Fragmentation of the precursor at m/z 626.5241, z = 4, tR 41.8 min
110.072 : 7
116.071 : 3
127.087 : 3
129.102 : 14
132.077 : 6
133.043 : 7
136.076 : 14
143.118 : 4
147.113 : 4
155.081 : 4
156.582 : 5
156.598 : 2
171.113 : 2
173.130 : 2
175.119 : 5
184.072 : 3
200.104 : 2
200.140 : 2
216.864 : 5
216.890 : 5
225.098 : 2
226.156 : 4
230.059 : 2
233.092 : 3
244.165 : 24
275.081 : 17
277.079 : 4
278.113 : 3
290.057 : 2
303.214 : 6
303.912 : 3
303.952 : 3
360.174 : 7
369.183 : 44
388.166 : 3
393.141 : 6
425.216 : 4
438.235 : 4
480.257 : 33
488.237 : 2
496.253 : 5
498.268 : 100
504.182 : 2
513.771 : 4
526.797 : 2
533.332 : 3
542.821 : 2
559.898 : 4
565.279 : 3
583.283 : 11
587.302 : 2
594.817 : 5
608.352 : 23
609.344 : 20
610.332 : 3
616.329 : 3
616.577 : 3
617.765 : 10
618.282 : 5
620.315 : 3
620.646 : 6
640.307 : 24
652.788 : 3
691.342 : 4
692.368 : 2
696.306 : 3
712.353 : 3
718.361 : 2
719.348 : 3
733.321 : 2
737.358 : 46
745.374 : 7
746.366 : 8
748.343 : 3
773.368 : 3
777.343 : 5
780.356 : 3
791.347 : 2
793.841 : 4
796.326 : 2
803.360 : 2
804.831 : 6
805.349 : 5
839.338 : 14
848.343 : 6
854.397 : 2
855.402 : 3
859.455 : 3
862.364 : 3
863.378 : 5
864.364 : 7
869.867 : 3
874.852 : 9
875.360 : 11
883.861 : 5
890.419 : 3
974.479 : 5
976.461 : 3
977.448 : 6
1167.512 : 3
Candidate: NC(cam)NLSHC(cam)PIAHSGC(cam)SAPGSASYR
Probability correct: 0.99
Lower-ranked matches: none
Formula: C100H155N35O35S3
Monoisotopic mass: 2502.0587 Da
Bond coverage: 12 of 22
Source protein: Transcription cofactor vestigial-like protein 4 (Vgll4, Q80V24)
Peaks accounted for:
737.358 → y7
369.183 → y7^2+
640.307 → y6
275.081 → b2
136.076 → imm. Y
839.338 → b15-H2O^2+
583.283 → y5
875.360 → b16-NH3^2+
874.852 → b16-H2O^2+
110.072 → imm. H
360.174 → y7-H2O^2+
133.043 → imm. C(cam)
804.831 → b14^2+
848.343 → b15^2+
496.253 → y4
883.861 → b16^2+
175.119 → y1
425.216 → y3
1167.512 → b10
565.279 → y5-H2O
388.166 → int(C(cam)NL)
652.788 → b11^2+
719.348 → y7-H2O
696.306 → b12^2+
796.326 → b14-NH3^2+

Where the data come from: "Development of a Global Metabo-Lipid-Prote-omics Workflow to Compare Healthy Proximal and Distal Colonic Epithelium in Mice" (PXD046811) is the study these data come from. Derived from Mus musculus. The sample: genotype: wild type; health: healthy. Enzyme used for proteolysis: trypsin. Fragmentation: HCD; instrument: Q Exactive HF-X.